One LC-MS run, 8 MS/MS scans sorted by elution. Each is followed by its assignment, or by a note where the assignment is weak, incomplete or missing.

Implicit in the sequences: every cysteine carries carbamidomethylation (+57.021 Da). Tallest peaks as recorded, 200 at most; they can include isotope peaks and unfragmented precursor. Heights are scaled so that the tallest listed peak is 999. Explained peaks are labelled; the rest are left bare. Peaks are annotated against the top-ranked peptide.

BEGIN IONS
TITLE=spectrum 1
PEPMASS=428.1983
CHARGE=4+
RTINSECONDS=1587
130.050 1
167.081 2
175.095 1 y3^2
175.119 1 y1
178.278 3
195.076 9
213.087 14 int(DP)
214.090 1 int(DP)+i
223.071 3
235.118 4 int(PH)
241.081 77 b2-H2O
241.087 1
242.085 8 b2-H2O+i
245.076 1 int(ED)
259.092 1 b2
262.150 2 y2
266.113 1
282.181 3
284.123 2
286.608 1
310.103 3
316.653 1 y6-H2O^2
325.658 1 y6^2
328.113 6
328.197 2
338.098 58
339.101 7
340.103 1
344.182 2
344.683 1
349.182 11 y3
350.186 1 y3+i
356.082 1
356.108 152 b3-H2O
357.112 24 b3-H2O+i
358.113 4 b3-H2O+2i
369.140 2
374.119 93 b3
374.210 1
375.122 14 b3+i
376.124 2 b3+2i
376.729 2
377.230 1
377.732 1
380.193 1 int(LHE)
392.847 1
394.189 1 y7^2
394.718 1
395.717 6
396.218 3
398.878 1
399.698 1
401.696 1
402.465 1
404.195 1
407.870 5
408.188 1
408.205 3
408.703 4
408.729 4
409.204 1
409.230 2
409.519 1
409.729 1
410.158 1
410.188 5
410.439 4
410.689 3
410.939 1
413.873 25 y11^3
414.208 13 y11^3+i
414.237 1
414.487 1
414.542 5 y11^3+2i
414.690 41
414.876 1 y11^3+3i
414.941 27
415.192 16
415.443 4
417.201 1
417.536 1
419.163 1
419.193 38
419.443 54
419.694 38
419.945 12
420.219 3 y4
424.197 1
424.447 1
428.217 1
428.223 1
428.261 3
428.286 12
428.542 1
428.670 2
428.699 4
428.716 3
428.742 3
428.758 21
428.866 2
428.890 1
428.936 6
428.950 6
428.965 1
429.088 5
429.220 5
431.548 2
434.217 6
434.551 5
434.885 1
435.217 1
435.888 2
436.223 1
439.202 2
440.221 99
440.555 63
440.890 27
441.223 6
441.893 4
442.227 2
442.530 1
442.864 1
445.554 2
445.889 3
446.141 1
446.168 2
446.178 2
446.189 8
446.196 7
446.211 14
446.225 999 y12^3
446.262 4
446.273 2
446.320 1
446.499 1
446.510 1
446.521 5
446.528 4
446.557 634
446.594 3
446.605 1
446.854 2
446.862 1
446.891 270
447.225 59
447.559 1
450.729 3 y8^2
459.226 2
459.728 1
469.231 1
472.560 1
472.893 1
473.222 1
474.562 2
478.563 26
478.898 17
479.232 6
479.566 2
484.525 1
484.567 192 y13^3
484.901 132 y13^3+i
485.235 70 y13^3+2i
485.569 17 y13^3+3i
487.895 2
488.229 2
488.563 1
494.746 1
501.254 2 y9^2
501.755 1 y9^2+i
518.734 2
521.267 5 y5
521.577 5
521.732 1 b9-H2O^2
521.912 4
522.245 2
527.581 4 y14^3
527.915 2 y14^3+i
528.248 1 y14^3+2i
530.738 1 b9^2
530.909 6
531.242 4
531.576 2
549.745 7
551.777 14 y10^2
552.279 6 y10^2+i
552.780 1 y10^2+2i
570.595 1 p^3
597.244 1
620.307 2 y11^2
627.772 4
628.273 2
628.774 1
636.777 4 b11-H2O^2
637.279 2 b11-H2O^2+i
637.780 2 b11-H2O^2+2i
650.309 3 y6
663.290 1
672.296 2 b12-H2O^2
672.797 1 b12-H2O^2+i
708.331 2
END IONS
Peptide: EEDPHTTLHETASSR 90%

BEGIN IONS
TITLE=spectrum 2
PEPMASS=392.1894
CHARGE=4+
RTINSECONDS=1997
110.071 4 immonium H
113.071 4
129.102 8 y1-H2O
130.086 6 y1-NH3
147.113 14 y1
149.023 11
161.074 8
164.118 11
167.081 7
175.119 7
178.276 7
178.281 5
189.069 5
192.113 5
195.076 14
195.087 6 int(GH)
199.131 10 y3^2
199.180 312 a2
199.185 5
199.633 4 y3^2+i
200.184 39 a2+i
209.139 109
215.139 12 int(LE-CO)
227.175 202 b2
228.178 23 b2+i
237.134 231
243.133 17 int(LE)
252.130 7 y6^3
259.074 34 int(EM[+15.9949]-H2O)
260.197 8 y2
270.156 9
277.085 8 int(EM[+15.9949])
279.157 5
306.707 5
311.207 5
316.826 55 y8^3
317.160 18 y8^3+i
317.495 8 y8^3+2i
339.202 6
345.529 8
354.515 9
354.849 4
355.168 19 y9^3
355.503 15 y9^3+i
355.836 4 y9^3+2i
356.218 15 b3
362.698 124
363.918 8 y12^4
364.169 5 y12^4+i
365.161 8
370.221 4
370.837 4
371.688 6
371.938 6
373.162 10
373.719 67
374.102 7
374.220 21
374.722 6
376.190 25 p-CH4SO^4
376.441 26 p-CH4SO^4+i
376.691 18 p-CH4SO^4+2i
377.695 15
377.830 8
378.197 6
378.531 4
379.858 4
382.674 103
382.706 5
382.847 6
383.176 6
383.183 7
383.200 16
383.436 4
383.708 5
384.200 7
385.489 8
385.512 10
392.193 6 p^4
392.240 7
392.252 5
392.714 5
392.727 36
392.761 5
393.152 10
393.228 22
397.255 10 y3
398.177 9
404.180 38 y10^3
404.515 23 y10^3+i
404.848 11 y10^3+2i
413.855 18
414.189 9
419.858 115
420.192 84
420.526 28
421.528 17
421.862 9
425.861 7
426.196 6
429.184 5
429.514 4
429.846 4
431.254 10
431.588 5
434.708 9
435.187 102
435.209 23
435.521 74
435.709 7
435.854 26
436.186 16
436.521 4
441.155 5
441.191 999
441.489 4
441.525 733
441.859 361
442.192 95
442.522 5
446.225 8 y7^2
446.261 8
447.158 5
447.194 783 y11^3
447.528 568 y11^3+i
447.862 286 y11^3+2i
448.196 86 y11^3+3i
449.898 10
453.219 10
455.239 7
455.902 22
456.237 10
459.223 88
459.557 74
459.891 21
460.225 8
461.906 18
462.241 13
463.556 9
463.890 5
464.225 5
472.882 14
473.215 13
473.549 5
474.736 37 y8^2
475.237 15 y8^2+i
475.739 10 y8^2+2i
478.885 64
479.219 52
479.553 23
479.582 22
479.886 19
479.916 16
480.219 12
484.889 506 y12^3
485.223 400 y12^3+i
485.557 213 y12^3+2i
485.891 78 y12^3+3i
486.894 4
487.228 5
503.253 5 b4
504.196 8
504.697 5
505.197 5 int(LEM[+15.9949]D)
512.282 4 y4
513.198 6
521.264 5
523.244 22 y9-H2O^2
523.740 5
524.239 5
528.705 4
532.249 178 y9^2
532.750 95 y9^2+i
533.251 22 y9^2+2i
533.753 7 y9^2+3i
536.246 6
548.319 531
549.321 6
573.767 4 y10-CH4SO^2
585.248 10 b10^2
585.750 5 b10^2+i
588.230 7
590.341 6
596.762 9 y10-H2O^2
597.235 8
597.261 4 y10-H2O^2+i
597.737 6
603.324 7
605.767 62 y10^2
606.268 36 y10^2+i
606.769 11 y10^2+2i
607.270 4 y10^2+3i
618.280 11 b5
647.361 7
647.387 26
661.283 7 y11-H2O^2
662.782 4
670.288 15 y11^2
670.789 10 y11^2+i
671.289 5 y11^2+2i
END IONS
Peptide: LLEM[+15.9949]DGHNQDHLK 99%
Protein match: Kinase suppressor of Ras 1 (Ksr1, Q61097)
Organism: Mus musculus

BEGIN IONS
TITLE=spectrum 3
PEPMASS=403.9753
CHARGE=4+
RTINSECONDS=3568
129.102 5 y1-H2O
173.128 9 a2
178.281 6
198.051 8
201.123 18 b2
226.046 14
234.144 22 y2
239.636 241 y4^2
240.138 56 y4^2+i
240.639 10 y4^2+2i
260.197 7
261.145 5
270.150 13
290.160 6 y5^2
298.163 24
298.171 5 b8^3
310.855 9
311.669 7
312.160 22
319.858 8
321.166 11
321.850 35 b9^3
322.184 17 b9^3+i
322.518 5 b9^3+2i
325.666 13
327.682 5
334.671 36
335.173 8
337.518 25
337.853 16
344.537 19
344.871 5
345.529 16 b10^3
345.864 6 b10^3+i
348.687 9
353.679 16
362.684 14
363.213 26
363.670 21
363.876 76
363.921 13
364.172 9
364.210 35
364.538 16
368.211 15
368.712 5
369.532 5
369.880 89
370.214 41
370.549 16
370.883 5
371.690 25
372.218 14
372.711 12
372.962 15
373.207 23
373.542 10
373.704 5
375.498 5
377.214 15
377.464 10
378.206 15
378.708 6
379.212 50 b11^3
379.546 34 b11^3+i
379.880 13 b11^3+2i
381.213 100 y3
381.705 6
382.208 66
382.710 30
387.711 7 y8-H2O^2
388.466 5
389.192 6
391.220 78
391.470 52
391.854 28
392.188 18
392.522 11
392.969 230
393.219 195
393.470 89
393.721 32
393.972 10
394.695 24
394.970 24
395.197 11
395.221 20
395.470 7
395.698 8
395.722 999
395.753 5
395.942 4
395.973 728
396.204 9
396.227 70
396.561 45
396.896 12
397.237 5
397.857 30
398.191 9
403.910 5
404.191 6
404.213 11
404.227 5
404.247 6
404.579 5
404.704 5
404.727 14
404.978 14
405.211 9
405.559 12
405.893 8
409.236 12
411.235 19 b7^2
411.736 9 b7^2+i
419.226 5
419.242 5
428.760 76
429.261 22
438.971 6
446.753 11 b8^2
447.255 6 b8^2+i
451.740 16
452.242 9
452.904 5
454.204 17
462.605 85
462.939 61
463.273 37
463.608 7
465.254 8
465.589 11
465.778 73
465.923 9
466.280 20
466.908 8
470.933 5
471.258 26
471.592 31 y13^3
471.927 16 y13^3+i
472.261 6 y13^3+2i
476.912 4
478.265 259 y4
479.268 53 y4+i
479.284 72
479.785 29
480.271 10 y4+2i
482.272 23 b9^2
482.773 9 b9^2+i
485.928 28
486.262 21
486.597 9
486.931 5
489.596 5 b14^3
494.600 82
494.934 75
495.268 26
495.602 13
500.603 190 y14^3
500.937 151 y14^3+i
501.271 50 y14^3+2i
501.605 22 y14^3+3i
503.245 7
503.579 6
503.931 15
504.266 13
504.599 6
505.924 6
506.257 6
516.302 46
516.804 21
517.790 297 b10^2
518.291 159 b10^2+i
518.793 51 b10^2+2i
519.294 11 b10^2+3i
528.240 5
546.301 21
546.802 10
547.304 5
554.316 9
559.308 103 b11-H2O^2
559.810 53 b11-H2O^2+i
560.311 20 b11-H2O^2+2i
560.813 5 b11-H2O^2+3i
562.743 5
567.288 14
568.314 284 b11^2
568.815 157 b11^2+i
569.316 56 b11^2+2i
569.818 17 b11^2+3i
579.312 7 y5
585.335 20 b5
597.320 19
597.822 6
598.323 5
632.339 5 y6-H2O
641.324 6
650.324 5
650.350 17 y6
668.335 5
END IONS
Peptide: ISRVEVHAAATPFSK 99%
Protein match: Host cell factor 2 (Hcfc2, Q9D968)
Organism: Mus musculus

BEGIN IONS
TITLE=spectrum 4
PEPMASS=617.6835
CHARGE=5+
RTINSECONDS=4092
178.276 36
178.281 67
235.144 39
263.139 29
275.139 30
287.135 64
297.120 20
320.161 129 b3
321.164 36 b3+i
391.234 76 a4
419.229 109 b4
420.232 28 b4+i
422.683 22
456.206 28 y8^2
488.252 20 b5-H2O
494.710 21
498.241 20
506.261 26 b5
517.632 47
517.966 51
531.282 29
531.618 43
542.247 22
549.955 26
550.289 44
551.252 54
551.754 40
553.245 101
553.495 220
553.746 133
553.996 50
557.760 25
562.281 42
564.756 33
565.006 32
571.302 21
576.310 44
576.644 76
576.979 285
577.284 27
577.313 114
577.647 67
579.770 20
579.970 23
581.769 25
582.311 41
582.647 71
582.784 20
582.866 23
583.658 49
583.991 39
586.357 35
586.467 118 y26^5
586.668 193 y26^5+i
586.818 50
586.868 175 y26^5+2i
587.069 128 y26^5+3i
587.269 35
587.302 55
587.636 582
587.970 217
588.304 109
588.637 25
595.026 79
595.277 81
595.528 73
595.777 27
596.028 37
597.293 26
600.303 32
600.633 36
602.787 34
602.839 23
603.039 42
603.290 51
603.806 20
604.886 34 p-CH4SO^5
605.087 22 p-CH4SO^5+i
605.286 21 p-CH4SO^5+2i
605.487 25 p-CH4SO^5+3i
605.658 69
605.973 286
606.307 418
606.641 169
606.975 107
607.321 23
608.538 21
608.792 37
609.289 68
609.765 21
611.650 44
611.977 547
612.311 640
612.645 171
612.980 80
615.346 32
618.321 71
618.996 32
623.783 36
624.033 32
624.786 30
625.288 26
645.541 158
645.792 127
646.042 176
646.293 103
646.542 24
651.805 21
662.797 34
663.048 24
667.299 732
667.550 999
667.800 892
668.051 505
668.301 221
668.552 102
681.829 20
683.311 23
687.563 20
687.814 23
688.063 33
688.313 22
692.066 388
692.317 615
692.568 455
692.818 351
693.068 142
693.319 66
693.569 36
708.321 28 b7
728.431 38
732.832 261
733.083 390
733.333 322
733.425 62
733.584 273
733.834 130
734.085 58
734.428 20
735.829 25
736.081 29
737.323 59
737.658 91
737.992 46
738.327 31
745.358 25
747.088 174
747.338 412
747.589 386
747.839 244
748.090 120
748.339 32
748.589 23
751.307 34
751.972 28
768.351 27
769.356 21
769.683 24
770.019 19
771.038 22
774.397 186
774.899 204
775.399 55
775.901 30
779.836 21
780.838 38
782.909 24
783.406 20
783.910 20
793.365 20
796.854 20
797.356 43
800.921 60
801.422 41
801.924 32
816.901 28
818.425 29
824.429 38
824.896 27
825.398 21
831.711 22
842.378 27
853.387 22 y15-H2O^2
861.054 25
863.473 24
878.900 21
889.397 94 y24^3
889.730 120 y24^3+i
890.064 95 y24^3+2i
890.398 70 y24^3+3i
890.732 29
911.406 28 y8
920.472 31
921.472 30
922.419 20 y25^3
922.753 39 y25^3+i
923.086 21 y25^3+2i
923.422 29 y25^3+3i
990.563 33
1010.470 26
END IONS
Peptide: VGYVSSDFGNHPTSHLM[+15.9949]QSIPGM[+15.9949]HNPDK 60%

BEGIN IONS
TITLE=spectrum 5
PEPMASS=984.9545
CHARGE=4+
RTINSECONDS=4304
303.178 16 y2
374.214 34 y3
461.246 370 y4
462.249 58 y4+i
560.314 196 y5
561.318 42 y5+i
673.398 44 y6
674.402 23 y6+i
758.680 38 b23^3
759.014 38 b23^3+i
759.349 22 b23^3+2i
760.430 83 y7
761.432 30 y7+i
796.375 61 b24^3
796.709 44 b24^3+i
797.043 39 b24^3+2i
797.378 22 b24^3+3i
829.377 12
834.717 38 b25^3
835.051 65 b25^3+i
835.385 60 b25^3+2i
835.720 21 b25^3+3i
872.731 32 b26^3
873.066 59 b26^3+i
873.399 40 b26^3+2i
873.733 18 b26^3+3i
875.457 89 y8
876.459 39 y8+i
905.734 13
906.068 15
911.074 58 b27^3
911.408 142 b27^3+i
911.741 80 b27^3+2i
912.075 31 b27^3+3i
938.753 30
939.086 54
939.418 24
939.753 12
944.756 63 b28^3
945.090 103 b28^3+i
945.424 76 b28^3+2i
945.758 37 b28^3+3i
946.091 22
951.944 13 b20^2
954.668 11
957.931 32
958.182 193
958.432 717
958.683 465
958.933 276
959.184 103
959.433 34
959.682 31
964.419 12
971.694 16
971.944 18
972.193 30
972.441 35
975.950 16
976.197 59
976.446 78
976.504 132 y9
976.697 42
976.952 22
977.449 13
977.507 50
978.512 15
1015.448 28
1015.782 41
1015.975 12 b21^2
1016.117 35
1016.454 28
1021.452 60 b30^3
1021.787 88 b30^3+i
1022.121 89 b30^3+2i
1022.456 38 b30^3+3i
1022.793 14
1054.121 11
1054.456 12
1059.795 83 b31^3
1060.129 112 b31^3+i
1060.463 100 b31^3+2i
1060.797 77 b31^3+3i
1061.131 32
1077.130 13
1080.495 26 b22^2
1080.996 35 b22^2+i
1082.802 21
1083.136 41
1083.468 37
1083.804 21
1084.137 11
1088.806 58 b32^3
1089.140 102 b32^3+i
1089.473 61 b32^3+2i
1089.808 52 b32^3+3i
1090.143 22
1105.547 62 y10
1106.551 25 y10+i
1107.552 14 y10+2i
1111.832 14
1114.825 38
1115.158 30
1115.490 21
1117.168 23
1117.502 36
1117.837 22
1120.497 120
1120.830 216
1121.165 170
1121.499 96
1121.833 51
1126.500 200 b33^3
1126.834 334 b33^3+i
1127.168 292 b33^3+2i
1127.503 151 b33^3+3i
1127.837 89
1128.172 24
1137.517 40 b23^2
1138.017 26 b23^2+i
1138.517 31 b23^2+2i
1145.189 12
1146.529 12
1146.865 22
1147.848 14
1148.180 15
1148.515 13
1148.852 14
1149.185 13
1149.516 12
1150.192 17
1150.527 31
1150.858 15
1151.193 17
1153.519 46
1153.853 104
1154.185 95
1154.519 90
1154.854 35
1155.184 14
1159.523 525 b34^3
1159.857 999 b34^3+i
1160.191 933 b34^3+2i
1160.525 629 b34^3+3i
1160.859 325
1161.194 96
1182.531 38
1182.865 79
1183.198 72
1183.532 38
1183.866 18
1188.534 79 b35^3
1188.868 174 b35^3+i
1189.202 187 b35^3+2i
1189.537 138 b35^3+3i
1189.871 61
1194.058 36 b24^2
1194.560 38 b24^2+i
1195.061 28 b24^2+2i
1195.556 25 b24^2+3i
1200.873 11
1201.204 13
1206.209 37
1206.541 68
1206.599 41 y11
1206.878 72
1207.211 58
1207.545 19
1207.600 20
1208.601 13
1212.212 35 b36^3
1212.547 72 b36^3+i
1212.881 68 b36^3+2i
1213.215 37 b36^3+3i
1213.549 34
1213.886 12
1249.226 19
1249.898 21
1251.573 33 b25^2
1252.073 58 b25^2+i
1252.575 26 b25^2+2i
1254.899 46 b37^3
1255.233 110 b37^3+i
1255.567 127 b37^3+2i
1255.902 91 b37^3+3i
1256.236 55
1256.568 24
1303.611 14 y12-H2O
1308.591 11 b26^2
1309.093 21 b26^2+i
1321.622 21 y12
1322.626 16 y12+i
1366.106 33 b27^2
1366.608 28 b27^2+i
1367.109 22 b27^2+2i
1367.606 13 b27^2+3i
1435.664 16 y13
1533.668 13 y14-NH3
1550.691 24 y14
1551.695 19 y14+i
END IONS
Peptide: TGGIGDSRPPSFHPHASGGSQENLDNDTETDSLVSAQR 99%
Protein match: Segment polarity protein dishevelled homolog DVL-3 (Dvl3, Q61062)
Organism: Mus musculus

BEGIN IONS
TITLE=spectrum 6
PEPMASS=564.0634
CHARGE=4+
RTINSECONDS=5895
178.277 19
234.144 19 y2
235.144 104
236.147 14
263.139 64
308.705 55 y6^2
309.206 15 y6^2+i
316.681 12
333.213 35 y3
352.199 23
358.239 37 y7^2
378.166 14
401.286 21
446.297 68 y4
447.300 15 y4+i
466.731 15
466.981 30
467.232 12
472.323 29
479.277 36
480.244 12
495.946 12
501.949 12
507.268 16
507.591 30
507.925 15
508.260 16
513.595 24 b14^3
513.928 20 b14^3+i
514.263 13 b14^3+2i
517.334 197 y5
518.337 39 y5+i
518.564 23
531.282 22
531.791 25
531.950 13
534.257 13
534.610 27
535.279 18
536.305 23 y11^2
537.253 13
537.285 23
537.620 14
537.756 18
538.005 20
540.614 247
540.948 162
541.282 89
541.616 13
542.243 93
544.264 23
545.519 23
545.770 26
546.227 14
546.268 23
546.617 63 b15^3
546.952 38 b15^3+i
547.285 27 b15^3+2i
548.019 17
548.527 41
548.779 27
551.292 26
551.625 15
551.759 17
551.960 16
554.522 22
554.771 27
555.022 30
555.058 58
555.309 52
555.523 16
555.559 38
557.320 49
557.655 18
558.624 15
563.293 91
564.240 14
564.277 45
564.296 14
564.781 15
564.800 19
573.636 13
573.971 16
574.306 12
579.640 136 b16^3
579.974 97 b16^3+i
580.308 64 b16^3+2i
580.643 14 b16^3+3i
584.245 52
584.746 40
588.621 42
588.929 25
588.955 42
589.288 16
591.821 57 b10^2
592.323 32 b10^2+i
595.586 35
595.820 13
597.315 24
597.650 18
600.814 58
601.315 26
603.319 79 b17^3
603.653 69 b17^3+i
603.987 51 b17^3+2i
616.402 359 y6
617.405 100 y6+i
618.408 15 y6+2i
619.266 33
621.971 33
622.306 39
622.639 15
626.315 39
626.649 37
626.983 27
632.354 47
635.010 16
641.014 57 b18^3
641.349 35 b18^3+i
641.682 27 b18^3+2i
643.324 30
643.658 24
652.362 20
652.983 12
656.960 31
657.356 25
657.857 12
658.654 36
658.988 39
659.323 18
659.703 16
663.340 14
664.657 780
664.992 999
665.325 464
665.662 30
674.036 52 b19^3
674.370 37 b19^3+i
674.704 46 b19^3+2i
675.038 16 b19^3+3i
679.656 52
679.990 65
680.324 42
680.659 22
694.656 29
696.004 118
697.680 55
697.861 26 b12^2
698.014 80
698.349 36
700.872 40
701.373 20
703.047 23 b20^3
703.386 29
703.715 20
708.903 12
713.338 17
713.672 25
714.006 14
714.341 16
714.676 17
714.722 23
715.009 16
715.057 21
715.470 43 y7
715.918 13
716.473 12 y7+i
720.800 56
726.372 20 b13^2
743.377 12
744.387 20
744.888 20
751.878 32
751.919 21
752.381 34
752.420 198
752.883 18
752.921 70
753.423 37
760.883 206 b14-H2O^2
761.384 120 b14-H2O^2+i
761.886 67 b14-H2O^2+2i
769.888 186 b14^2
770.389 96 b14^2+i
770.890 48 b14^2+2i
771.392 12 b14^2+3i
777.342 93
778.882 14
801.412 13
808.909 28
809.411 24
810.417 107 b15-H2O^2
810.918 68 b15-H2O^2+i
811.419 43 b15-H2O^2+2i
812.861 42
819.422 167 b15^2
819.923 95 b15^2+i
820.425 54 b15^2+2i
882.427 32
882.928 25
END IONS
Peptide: RLNTVAHYQVPDGSVVALVSK 99%
Protein match: Plexin-A4 (Plxna4, Q80UG2)
Organism: Mus musculus
Further peaks fit a co-eluting peptide: IGTHNGTFHCDEALACALLR, 4+, precursor 564.77. Ions: y3 401.286, y4 472.323, y5 632.354, y6 703.386

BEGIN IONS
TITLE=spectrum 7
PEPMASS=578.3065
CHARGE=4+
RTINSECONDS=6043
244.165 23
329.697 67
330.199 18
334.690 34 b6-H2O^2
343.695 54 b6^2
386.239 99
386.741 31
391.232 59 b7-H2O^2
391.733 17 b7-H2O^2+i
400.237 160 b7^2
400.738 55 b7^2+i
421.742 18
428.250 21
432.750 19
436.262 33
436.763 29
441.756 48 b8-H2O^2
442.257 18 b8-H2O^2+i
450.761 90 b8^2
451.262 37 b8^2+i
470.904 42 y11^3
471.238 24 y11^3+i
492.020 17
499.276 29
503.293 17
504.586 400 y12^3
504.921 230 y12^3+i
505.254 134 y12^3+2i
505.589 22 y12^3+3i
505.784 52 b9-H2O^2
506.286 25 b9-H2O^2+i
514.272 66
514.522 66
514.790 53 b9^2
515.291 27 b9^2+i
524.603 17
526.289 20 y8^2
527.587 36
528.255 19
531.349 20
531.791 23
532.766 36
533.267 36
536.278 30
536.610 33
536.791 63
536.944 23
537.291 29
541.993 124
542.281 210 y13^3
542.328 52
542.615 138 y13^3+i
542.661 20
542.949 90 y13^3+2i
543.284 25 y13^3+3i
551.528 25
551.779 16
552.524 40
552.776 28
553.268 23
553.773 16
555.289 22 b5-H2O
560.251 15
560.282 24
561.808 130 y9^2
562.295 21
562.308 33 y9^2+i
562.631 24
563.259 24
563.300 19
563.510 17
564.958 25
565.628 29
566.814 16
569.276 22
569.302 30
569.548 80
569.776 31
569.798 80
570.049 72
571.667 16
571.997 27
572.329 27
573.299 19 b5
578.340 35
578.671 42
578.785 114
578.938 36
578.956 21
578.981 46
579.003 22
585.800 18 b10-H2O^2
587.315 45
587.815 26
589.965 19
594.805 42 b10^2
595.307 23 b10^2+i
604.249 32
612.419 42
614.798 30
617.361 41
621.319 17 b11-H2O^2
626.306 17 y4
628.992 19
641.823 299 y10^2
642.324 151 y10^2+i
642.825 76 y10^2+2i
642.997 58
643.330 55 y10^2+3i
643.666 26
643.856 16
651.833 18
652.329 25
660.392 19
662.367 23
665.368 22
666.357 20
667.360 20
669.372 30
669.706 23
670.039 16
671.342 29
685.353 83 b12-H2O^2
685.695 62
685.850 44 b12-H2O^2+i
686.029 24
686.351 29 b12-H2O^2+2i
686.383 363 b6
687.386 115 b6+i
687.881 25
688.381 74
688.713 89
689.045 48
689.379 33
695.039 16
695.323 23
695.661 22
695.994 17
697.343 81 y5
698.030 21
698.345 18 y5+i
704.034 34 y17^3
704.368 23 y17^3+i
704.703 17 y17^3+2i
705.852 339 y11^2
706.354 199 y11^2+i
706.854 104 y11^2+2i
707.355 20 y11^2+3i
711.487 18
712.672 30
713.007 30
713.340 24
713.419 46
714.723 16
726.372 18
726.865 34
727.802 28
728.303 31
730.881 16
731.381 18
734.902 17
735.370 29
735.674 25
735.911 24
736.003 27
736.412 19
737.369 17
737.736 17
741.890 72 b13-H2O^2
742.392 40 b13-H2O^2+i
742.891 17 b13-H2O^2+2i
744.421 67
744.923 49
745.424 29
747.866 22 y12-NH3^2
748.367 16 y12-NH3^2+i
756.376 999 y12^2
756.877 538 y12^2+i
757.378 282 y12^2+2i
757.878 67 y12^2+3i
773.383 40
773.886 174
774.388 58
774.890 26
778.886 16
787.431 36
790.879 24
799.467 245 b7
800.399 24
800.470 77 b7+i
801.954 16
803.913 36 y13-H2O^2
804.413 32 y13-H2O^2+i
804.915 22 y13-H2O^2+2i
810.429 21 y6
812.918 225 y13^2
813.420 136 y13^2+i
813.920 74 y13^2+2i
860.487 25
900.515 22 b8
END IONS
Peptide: TVRDTLITQCAQILACYRK 99%
Protein match: SEC24 homolog C, COPII coat complex component (Sec24c, G3X972)
Organism: Mus musculus

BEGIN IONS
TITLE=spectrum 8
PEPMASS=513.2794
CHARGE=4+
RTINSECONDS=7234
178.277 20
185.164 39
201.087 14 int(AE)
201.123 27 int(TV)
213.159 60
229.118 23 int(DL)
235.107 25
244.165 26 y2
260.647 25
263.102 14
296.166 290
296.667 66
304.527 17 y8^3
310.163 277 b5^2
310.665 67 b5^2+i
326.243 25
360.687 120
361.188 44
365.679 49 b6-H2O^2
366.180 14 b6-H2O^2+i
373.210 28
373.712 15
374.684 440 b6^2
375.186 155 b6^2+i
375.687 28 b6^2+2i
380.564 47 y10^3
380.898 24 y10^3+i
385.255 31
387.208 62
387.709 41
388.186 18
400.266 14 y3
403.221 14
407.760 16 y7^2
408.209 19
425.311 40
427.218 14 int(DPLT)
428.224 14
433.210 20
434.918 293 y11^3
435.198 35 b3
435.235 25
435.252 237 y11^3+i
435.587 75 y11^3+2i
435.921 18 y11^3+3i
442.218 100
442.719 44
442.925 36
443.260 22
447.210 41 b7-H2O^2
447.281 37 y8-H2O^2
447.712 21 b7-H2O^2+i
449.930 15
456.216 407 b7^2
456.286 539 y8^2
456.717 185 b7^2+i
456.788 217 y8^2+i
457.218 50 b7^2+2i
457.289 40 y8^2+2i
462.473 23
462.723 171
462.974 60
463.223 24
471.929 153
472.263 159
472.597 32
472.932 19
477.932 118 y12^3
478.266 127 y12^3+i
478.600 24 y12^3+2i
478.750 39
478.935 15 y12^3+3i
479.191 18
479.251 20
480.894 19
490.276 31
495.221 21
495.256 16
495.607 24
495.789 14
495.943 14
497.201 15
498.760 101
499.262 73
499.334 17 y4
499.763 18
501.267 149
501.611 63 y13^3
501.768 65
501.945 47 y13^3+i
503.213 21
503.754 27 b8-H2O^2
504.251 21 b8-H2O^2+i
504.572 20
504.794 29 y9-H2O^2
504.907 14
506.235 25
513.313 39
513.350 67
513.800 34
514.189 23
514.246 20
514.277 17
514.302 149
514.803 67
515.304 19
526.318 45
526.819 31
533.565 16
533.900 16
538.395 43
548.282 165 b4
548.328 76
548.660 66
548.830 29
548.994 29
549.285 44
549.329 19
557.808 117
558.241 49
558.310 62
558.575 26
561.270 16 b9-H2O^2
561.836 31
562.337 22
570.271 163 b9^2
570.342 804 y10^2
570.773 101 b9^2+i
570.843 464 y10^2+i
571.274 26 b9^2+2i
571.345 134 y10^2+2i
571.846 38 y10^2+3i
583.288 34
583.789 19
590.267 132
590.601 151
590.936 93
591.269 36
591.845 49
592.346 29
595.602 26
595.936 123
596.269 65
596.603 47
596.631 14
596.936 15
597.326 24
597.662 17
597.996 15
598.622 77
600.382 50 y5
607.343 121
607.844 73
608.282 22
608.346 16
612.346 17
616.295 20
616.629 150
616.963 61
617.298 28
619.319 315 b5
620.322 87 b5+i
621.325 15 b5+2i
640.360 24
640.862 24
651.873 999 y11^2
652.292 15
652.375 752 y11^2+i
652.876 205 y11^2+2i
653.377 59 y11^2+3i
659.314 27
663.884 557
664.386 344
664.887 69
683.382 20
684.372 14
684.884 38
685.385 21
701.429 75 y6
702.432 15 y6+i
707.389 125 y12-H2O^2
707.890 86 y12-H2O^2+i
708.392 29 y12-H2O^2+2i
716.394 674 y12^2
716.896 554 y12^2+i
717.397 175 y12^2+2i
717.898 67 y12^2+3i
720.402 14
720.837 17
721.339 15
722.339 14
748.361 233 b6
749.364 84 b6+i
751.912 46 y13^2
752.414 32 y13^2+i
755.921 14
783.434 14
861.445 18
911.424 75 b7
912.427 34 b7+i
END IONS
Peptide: YRDLAEYLDPLTTVRPK 99%
Protein match: Ankyrin repeat and SAM domain-containing protein 6 (Anks6, Q6GQX6)
Organism: Mus musculus

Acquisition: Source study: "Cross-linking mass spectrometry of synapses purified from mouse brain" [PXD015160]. Derived from Mus musculus. Sample conditions: material: hippocampal synaptosomes; treatment: DSSO cross-linking. Enzyme used for proteolysis: trypsin. Mass spectrometer LTQ Orbitrap, fragmentation CID.